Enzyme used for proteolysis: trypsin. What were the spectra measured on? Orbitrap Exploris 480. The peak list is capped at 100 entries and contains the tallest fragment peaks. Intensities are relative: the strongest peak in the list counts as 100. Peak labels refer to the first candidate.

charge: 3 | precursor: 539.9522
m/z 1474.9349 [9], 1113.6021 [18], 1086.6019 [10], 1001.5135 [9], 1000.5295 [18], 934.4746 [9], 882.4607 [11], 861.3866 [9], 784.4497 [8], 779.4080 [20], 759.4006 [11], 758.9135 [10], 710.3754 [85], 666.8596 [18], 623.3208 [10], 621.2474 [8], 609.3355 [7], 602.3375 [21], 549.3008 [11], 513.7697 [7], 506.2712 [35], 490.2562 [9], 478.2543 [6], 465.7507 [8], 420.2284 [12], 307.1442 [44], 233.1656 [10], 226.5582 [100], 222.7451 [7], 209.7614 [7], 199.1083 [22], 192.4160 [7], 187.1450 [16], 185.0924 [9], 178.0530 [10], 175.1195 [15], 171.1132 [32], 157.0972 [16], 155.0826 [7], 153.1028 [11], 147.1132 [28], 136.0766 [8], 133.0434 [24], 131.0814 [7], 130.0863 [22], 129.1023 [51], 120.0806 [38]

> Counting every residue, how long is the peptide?
It contains 14 residues.

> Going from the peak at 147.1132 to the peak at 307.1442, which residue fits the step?
The distance between the peaks is 160.0310, which fits the residue mass of cysteine (C) with carbamidomethylation, 160.0306.

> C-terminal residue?
It is lysine (K).

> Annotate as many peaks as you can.
y_1: 147.1132
y_2: 307.1442
y_3: 420.2284
y_8: 934.4746
y_10++: 602.3375
y_11++: 666.8596
y_12++: 710.3754
y_13+++: 506.2712
b_2: 199.1083
y_1-H2O: 129.1023
y_1-NH3: 130.0863
a_2: 171.1132
imm(F): 120.0806
imm(C(cam)): 133.0434

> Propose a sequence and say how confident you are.
TPSELRPQFAALC[+57.0215]K
Confidence: near certain